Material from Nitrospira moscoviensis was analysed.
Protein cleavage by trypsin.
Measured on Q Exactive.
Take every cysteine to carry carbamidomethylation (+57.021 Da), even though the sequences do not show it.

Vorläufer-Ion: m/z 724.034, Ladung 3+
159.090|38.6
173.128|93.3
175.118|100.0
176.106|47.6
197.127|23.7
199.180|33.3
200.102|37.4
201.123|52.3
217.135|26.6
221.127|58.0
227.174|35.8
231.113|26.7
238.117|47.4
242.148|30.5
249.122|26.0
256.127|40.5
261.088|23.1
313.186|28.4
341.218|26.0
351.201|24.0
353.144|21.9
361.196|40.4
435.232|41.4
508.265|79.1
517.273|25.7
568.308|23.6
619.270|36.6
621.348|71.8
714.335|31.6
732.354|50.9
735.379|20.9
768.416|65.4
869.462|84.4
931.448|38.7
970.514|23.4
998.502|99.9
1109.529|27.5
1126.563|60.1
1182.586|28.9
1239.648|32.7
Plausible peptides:
* FTDPGTIAQLQETFIFWR	confident, 99%
PTMs: none
Monoisotopic mass: 2169.0895 Da
Cleavages seen: 12 of 17
From protein: Putative monohem cytochrome c (NITMOv2_3641, A0A0K2GGE8)
Residues: 278-295
Species: Nitrospira moscoviensis
Precursor neutral mass: 2169.080 Da
Order taken from the database: F1-T2, D3-T6, A8-Q9
Marked peaks: 159.090 imm. W; 175.118 y_1; 200.102 internal AQ; 221.127 a_2; 231.113 b_2-H2O; 238.117 internal PGT-H2O; 242.148 internal QL; 249.122 b_2; 256.127 internal PGT; 313.186 internal IAQ; 361.196 y_2; 435.232 y_6++; 508.265 y_3; 568.308 internal PGTIAQ; 619.270 b_6; 621.348 y_4; 732.354 b_7; 768.416 y_5; 869.462 y_6; 931.448 b_9; 998.502 y_7; 1109.529 y_8-NH3; 1126.563 y_8; 1239.648 y_9